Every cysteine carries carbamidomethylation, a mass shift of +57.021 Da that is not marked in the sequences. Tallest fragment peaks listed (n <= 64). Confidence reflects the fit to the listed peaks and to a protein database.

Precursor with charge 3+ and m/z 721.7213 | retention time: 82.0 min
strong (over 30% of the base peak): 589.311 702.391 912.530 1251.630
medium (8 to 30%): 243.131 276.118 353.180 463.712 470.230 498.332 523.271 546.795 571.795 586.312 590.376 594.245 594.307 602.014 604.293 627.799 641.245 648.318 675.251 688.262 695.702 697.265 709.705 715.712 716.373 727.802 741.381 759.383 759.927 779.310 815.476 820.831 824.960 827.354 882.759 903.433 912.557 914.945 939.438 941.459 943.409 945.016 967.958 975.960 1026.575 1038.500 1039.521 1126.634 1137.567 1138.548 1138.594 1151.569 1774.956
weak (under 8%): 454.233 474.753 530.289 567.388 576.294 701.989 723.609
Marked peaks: y4 (589.311), y5 +I (702.391), y6 +L (815.476), y7 +P (912.530), y8 +N (1026.575), y15 (1774.956), b3 +TSS (276.118), b9 (939.438), b10 +V (1038.500), b11 +V (1137.567), b12 +N (1251.630), parent-18^3 (715.712)
First choice: TSSLEQLTGVVNPLIWEVR, carrying a sodium ion in place of a proton (+21.982 Da) at an undetermined site
P(correct): 0.90
Protein's organism: Flavobacterium johnsoniae; Observed mass: 2162.142 Da

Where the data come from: The sample is from Flavobacterium johnsoniae. Recorded for this sample: medium: CYE medium. The digesting enzyme was trypsin. MS used: timsTOF Pro.